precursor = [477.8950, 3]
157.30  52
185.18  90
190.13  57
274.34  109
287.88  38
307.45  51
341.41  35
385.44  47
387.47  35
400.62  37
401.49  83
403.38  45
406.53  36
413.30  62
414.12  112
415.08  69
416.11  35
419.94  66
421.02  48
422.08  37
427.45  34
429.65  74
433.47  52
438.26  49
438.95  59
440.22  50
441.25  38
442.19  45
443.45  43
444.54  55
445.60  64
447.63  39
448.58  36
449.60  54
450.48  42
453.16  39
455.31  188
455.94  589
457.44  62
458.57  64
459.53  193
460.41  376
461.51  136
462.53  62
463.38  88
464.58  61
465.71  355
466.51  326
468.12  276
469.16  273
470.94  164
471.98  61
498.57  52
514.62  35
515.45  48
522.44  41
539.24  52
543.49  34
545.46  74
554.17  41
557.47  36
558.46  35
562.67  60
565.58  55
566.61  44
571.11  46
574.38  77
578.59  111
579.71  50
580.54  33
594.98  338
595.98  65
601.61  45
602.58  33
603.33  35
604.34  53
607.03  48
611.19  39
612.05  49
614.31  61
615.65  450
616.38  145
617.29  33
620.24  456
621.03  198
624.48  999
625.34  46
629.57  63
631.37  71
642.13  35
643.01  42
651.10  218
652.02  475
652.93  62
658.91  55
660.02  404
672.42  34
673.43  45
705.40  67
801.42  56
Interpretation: LADKDEEGNGEVR - very strong
Modified residues: none | Elemental formula: C57H94N18O25 | Monoisotopic mass: 1430.6638 Da | Error: -0.4 ppm | Bond coverage: 8 of 12 | Measured neutral mass: 1430.663 Da
Marked peaks: 185.18: b2, 274.34: y2, 401.49: b7^2, 403.38: y3, 460.41: y4, 461.51: y4 iso1, 574.38: y5, 624.48: y11^2, 631.37: y6, 651.10: y12-H2O^2, 660.02: y12^2, 672.42: b6, 801.42: b7

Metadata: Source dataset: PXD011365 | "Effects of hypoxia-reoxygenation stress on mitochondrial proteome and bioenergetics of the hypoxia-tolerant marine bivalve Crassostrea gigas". Source species: Magallana gigas. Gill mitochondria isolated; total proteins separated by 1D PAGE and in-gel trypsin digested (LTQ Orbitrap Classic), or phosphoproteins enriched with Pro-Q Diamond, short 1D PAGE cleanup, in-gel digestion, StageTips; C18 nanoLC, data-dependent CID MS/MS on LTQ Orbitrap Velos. The sample: material: gill mitochondria; extract: phosphoprotein-enriched mitochondrial proteins. Digestion was done with trypsin. MS2 resolution: low (0.5 m/z tolerance).